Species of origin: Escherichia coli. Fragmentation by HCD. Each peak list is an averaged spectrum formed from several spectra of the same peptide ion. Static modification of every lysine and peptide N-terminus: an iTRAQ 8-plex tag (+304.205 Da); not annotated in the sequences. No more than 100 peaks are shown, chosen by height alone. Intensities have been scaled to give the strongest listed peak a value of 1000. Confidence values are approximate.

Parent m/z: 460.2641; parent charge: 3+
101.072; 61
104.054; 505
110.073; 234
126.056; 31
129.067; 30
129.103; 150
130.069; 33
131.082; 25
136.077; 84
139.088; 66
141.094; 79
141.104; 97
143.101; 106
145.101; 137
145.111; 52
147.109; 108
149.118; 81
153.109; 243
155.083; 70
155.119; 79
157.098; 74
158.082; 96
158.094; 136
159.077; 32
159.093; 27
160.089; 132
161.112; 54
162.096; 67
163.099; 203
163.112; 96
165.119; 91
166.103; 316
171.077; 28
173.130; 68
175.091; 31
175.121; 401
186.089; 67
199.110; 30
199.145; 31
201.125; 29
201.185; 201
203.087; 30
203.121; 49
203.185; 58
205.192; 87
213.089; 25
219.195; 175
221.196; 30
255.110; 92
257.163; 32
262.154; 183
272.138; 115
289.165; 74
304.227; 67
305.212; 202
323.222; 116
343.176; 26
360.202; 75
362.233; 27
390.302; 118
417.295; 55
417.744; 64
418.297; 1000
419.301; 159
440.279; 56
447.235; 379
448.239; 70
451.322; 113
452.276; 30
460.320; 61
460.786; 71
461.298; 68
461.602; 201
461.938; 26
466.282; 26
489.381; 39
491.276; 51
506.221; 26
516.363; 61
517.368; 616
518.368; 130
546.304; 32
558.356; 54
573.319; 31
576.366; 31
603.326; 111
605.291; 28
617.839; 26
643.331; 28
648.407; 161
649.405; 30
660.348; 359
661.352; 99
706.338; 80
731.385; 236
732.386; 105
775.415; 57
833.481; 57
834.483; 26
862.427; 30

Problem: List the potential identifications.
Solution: LVMAGGVSANR
Certainty: 0.99

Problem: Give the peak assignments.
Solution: internal-AG-CO = 101.072; immonium M = 104.054; internal-AG = 129.067; internal-GV-CO = 129.103; internal-SA-CO = 131.082; internal-GV = 157.098; y1-NH3 = 158.094; internal-SA = 159.077; internal-MA-CO = 175.091; y1 = 175.121; internal-AN = 186.089; internal-MA = 203.087; y2-NH3 = 272.138; y2 = 289.165; cleaved tag = 305.212; y3-NH3 = 343.176; y3 = 360.202; a1 = 390.302; b1 = 418.297; b1 13C = 419.301; y4 = 447.235; y4 13C = 448.239; b2 = 517.368; b2 13C = 518.368; y5 = 546.304; y6 = 603.326; b3 = 648.407; b3 13C = 649.405; y7 = 660.348; y7 13C = 661.352; y8 = 731.385; y8 13C = 732.386; y9 = 862.427